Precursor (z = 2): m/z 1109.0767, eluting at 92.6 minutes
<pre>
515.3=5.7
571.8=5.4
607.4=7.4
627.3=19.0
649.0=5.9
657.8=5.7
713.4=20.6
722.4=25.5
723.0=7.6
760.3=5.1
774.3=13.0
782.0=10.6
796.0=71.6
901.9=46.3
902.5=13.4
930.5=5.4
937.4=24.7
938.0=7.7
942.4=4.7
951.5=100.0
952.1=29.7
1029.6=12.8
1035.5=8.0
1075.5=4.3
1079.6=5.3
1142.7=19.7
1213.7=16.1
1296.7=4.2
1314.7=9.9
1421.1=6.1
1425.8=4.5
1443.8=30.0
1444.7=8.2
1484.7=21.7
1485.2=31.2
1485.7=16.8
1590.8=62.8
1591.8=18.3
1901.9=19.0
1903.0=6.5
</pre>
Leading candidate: (tmtpro)-AAHFAQVIATEFPDVPAE (99%)
Mods: a TMTpro tag on the N-terminus; Molecular formula: C96[13C]7H154N22[15N]2O30; Mass error: -2.2 ppm; Intensity explained: 75%; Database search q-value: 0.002; Species: Streptomyces formicae; Neutral mass: 2216.139 Da; Cleavage: one end was not made by the enzyme; Residues whose order the peaks leave open: A1-Q6, P13-D14, P16-A17
Fragment matches: b15++ at 951.5; b12++ at 796.0; b12 at 1590.8; b14++ at 901.9; b11 at 1443.8; b11++ at 722.4; b4-H2O at 713.4; b8 at 1142.7; b15 at 1901.9; y6 at 627.3; b12 M+1 at 1591.8; b9 at 1213.7; a6 at 902.5; y7 at 774.3; b7 at 1029.6; b10 at 1314.7; b11 M+1 at 1444.7; b17++ at 1035.5; b9++ at 607.4; b15 M+1 at 1903.0; b10-H2O++ at 649.0; b10++ at 657.8; b6 at 930.5; b11-H2O at 1425.8; y10 at 1075.5; b10-H2O at 1296.7

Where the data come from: Species of origin: Streptomyces formicae. The sample: material: whole-cell biomass; medium: SFM agar; time: 5 days growth. enzyme=trypsin. MS instrument: Orbitrap Eclipse | fragmentation: CID. Fragment m/z values are accurate only to about 0.5.